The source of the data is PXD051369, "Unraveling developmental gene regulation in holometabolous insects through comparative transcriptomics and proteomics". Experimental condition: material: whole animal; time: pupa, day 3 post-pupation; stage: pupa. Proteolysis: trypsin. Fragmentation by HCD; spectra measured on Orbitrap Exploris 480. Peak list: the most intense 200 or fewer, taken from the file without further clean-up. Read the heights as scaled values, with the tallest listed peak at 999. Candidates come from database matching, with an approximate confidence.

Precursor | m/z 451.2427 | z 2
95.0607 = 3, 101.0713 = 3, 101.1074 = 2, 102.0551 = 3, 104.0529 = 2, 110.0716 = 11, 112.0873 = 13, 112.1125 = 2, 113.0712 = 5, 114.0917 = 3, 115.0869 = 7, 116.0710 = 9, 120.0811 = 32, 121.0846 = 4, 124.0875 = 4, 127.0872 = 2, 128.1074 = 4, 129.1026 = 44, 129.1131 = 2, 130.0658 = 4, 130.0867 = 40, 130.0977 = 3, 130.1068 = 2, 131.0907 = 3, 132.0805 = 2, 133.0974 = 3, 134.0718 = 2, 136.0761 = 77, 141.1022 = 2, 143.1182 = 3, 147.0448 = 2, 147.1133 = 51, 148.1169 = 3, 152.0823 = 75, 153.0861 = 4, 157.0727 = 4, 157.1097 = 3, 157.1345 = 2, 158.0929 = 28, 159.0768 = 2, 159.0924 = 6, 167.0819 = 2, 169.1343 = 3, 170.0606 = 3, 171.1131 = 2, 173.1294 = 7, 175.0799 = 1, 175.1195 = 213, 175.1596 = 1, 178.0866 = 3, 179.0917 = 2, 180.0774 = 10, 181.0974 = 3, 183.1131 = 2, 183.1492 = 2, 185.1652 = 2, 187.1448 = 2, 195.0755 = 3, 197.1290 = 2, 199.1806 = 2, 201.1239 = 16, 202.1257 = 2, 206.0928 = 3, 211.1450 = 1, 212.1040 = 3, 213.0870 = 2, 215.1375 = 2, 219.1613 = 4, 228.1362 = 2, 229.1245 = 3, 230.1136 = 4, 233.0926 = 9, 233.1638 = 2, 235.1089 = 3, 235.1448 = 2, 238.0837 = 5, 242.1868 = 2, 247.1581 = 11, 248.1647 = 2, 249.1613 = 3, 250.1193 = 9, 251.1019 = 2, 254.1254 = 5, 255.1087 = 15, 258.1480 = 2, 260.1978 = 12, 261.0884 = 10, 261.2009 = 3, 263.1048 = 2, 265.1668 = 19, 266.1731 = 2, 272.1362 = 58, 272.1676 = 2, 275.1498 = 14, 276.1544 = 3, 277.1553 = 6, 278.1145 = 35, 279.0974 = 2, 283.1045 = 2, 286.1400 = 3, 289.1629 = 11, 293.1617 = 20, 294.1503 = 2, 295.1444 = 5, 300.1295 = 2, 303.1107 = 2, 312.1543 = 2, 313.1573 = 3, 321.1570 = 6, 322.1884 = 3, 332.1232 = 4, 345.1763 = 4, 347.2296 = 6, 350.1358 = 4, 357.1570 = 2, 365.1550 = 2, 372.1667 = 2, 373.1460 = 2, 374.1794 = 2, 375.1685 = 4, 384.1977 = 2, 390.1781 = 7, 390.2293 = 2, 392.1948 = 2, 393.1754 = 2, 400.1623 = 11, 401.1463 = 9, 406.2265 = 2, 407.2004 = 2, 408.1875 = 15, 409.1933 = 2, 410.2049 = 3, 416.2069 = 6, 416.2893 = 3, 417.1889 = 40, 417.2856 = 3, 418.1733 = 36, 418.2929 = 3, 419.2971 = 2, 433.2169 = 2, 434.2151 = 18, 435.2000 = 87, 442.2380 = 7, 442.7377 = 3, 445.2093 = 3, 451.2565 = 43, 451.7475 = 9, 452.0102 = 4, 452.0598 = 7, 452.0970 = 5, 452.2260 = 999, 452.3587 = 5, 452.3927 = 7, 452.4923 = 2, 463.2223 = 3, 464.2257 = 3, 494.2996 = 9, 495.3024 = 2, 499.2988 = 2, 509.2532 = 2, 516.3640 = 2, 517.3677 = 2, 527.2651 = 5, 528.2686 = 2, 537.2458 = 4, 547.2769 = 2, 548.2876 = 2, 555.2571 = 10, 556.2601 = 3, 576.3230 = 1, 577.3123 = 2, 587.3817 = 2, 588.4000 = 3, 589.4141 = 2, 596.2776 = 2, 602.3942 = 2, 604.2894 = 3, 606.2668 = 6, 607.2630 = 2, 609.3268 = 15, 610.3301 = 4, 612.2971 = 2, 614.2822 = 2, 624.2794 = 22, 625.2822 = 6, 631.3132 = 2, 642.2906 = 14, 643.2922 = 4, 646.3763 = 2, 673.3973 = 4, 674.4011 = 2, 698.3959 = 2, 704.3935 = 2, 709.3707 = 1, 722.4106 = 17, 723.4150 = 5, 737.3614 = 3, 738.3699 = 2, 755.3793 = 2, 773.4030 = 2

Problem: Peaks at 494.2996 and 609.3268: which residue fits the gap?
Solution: Here the gap is 115.0272, a match for aspartate (D) with its residue mass of 115.0269.

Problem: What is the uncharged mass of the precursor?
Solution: 900.471 Da; that is (m/z − 1.00728) times 2.

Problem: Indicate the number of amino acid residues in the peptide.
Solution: Number of residues: 7.

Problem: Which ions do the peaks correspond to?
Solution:
| m/z | ion |
|---|---|
| 152.0823 | a1+ |
| 147.1133 | y1+ |
| 129.1026 | y1-H2O+ |
| 130.0867 | y1-NH3+ |
| 120.0811 | imm. F |
| 624.2794 | b5-H2O+ |
| 293.1617 | b2+ |
| 265.1668 | a2+ |
| 722.4106 | y6+ |
| 408.1875 | b3+ |
| 609.3268 | y5+ |
| 642.2906 | b5+ |
| 275.1498 | b2-H2O+ |
| 260.1978 | y2+ |
| 110.0716 | imm. H |
| 555.2571 | b4+ |
| 180.0774 | b1+ |
| 494.2996 | y4+ |
| 442.2380 | prec-H2O++ |
| 390.1781 | b3-H2O+ |
| 625.2822 | b5-H2O+ isotope |
| 347.2296 | y3+ |
| 527.2651 | a4+ |
| 723.4150 | y6+ isotope |
| 643.2922 | b5+ isotope |
| 153.0861 | a1+ isotope |
| 121.0846 | imm. F isotope |
| 350.1358 | internal DFS |
| 537.2458 | b4-H2O+ |
| 332.1232 | internal DFS-H2O |
| 610.3301 | y5+ isotope |
| 261.2009 | y2+ isotope |
| 442.7377 | prec-H2O++ isotope |
| 737.3614 | b6-H2O+ |
| 148.1169 | y1+ isotope |
| 556.2601 | b4+ isotope |
| 463.2223 | internal IDFS |
| 276.1544 | b2-H2O+ isotope |
| 131.0907 | y1-NH3+ isotope |
| 409.1933 | b3+ isotope |
| 101.1074 | imm. K |
| 495.3024 | y4+ isotope |
| 755.3793 | b6+ |
| 242.1868 | y2-H2O+ |
| 704.3935 | y6-H2O+ |
| 738.3699 | b6-H2O+ isotope |
| 528.2686 | a4+ isotope |
| 266.1731 | a2+ isotope |

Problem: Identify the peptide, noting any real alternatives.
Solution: (ac)-HIDFSLK, strong

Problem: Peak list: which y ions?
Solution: y1, y2, y3, y4, y5 and y6.

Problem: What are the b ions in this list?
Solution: b1, b2, b3, b4, b5 and b6.

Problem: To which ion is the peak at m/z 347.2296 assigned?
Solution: The signal at m/z 347.2296 is annotated y3+: the last 3 residues (SLK), charge 1+.